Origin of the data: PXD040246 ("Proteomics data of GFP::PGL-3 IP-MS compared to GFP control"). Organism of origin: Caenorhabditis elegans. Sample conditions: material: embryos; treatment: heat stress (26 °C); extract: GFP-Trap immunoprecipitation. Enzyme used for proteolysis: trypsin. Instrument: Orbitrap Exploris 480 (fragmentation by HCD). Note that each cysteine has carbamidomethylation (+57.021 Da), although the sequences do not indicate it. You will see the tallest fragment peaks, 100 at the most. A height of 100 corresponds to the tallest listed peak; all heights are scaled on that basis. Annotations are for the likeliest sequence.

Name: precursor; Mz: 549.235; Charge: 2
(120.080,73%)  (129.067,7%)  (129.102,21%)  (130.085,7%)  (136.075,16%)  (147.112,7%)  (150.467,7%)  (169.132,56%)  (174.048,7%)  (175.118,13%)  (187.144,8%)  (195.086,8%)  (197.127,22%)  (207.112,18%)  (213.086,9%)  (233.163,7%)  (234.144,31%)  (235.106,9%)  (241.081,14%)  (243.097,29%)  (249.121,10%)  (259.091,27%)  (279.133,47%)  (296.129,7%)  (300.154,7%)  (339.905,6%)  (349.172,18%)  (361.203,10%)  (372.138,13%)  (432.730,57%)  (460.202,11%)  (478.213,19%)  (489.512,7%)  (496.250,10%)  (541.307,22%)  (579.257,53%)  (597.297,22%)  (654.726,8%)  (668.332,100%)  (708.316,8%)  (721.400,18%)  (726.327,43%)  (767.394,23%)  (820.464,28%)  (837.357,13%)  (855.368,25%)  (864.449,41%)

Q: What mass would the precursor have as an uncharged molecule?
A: It is 1096.455 Da, since (m/z − 1.00728) × 2 gives that value.

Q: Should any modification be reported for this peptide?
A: Yes, it has acetylation on the N-terminus.

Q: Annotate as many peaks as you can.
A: 147.112 y1 | 234.144 y2 | 349.172 y3 | 478.213 y4 | 579.257 y5 | 726.327 y6 | 855.368 y7 | 243.097 b2 | 372.138 b3 | 129.102 y1-18 | 130.085 y1-17 | 460.202 y4-18 | 708.316 y6-18 | 837.357 y7-18 | 120.080 F immonium

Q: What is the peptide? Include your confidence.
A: (+42.01)-AEEFTEDSK
Confidence: high
Lower-ranked matches: none

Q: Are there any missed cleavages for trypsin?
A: None were missed.

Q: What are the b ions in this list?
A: b2 and b3.